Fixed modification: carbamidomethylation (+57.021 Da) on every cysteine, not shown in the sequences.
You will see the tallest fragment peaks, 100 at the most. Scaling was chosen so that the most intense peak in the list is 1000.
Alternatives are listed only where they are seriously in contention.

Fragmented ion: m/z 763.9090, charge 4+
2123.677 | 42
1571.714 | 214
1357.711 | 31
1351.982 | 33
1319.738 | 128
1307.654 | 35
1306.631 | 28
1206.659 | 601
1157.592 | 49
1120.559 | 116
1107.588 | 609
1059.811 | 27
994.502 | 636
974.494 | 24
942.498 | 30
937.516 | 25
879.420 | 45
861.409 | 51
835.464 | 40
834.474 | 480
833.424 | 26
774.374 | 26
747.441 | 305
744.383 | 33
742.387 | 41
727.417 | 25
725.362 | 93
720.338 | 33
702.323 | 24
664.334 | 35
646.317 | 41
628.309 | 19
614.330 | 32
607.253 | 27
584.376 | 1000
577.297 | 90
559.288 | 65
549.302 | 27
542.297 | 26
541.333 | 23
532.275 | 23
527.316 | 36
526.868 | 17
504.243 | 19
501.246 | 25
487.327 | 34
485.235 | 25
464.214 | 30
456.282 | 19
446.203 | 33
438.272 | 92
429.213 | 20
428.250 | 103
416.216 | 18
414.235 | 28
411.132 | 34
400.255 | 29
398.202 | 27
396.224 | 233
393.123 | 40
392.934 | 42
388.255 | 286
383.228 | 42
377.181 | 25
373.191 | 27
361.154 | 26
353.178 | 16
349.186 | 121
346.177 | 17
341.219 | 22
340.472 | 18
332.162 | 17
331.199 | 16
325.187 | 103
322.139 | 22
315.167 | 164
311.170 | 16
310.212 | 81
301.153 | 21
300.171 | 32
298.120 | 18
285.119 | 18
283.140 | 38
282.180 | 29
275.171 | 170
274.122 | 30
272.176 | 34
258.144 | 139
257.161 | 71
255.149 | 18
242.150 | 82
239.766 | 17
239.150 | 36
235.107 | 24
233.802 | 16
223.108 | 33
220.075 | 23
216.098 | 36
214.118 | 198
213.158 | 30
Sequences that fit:
1) AAAYSLSQSIQWLSNLIVLCSYPVIQK, very strong, 99%
Modified residues: only the fixed ones
Monoisotopic mass: 3051.6103 Da
Share of listed intensity explained: 76%
Bond coverage: 18 of 26
Protein: Glucose transport protein (GTP1, Q26579)
Neutral mass: 3051.607 Da
Residues the ladder does not order: Q8-S9, I10-Q11, L13-L16, Q26-K27
Assigned peaks: 584.376 [y5], 994.502 [y8], 1107.588 [y9], 1206.659 [y10], 834.474 [y7], 747.441 [y6], 388.255 [y3], 214.118 [b3], 275.171 [y2], 315.167 [internal LSN], 258.144 [y2-NH3], 1319.738 [y11], 349.186 [a4], 1120.559 [b11], 428.250 [internal LSNL], 438.272 [internal PVIQ], 577.297 [b6], 242.150 [internal IQ], 310.212 [internal PVI], 257.161 [y2-H2O], 559.288 [b6-H2O], 861.409 [b9-H2O], 879.420 [b9], 646.317 [b7-H2O], 393.123 [internal CSY-H2O], 216.098 [internal SQ], 664.334 [b7], 487.327 [y4], 411.132 [internal CSY], 272.176 [internal WL-CO], 446.203 [b5-H2O], 300.171 [internal WL], 213.158 [internal IV], 274.122 [internal LC], 464.214 [b5], 1306.631 [b12], 373.191 [internal VLC], 549.302 [a6], 774.374 [b8-H2O], 361.154 [internal LCS], 501.246 [internal WLSN], 377.181 [b4], 235.107 [internal AY], 974.494 [b10-H2O], 322.139 [internal AYS], 341.219 [internal NLI], 416.216 [internal SLSQ]

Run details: Sample origin: Schistosoma mansoni. Conditions of this sample: material: esophageal fragment; time: adult, 45 days after mouse infection. Proteins were digested with trypsin.